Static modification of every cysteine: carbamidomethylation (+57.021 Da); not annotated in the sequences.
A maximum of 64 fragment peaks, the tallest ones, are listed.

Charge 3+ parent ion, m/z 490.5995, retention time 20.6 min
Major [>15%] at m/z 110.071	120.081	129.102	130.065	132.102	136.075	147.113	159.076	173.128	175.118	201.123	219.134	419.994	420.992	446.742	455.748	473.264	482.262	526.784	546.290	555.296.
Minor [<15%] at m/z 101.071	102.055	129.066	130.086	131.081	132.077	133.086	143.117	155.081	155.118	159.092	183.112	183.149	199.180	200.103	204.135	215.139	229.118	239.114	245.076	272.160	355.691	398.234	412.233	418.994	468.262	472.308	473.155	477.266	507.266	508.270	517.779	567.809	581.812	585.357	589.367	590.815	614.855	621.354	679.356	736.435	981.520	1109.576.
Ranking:
1. HTARFPISAAGAASL	0.99
Modified residues: none; Error: -1.4 ppm; Share of listed intensity explained: 55%; Cleavages seen: 10 of 14; Precursor neutral mass: 1468.777 Da; Termini: one end was not made by the enzyme; Residues whose order the peaks leave open: H1-T2, A3-P6
Fragment matches: 101.07 internal AG-CO; 110.07 imm. H; 120.08 imm. F; 129.07 internal AG; 131.08 internal SA-CO; 132.10 y1+; 159.08 internal SA; 200.10 internal AAG; 201.12 y2-H2O+; 219.13 y2+; 239.11 b2+; 272.16 y3-H2O+; 355.69 b6++; 412.23 b7++; 446.74 b8-H2O++; 455.75 b8++; 482.26 b9-H2O++; 517.78 b10-H2O++; 526.78 b10++; 546.29 b11-H2O++; 555.30 b11++; 581.81 b12-H2O++; 590.82 b12++; 981.52 b9+; 1109.58 b11+

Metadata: The enzyme used for digestion was trypsin. These are HCD spectra acquired on Q Exactive.